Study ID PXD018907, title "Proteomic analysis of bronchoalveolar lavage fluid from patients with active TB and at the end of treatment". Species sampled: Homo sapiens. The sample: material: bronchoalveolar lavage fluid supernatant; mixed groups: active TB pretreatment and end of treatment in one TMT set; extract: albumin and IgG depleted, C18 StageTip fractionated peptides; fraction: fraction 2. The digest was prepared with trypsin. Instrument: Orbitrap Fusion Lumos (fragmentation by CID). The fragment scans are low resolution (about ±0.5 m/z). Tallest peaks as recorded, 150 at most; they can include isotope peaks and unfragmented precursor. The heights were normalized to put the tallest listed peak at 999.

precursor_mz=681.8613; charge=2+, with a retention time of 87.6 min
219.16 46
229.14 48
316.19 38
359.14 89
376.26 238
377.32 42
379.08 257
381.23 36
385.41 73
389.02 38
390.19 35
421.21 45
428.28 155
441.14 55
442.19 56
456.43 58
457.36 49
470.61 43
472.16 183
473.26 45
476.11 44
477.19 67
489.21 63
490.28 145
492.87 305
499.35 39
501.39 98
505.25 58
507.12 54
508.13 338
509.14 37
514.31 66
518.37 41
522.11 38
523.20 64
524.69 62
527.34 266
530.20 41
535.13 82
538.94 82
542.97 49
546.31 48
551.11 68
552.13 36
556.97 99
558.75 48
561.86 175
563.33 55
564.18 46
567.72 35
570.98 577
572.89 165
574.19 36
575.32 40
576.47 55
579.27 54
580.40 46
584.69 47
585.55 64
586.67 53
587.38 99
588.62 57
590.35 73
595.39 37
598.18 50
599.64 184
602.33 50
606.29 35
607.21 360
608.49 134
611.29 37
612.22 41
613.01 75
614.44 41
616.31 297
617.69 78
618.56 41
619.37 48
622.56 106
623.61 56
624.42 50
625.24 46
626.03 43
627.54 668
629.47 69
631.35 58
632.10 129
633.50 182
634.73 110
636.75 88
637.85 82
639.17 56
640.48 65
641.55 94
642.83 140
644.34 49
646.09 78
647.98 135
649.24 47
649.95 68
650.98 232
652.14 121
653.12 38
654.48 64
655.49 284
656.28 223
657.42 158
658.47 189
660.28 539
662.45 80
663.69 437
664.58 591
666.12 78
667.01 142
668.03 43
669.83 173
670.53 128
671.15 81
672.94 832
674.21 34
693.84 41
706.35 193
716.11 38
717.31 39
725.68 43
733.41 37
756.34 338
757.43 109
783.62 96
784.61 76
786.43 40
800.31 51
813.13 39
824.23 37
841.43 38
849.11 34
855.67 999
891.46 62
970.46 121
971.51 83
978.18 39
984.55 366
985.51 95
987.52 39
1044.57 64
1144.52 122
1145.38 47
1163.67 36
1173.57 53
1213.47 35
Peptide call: [TMT6plex]-ELGQVVEC[Carbamidomethyl]SL 99%
Formula: C55[13C]4H100N13[15N]O20S | Monoisotopic mass: 1361.7064 Da | Mass error: +1.2 ppm | Matched intensity: 20% | Source protein: Mucin-5B (MUC5B, Q9HC84) | Organism: Homo sapiens | Neutral mass: 1361.708 Da | Termini: one end was not made by the enzyme | Order not fixed by the main ion series: G3-Q4, S9-L10
Peak assignments:
- y(2), 219.16
- b(1), 359.14
- y(3), 379.08
- b(2), 472.16
- b(2) M+1, 473.26
- a(3), 501.39
- y(4), 508.13
- y(4) M+1, 509.14
- y(5), 607.21
- parent-H2O++, 672.94
- y(6), 706.35
- b(5), 756.34
- b(5) M+1, 757.43
- b(7), 984.55
- b(7) M+1, 985.51
- b(8), 1144.52
- b(8) M+1, 1145.38